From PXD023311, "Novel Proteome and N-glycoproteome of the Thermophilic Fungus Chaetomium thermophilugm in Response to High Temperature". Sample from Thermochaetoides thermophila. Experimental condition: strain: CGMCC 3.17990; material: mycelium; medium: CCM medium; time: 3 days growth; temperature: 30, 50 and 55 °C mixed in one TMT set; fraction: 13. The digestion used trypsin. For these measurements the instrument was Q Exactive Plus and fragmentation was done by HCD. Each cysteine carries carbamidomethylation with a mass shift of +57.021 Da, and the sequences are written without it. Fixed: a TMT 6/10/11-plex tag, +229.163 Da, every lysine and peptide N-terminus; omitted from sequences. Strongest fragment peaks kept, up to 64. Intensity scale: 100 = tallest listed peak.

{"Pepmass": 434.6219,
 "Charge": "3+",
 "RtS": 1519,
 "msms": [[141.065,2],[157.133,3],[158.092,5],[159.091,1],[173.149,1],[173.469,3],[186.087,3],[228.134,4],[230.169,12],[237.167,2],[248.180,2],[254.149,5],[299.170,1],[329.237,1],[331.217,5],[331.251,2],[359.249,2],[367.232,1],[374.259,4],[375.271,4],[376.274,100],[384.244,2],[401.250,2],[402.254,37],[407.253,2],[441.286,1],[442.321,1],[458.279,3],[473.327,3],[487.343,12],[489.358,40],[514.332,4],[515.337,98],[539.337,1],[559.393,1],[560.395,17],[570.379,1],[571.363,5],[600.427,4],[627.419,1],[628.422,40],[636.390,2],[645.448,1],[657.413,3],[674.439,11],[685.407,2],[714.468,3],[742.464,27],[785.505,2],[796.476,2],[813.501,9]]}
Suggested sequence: TALLNAIK (prob. 99%)
Modified residues: only the fixed ones; Precursor error: -3.5 ppm; Intensity explained: 88%; Source protein: SANT SWI3, ADA2, N-coR and TFIIIB'' DNA-binding domain-containing protein (CTHT_0072500, G0SFX6); Observed mass: 1300.844 Da; Order taken from the database: none
Fragment matches:
- 376.274: y1
- 489.358: y2
- 560.395: y3
- 674.439: y4
- 331.217: b1
- 402.254: b2
- 515.337: b3
- 628.422: b4
- 742.464: b5
- 813.501: b6
- 359.249: y1-NH3
- 657.413: y4-NH3
- 384.244: b2-H2O
- 796.476: b6-NH3
- 374.259: a2
- 487.343: a3
- 600.427: a4
- 714.468: a5
- 785.505: a6
- 158.092: internal-NA-CO
- 186.087: internal-NA
- 228.134: internal-LN
- 299.170: internal-LNA
- 230.169: whole tag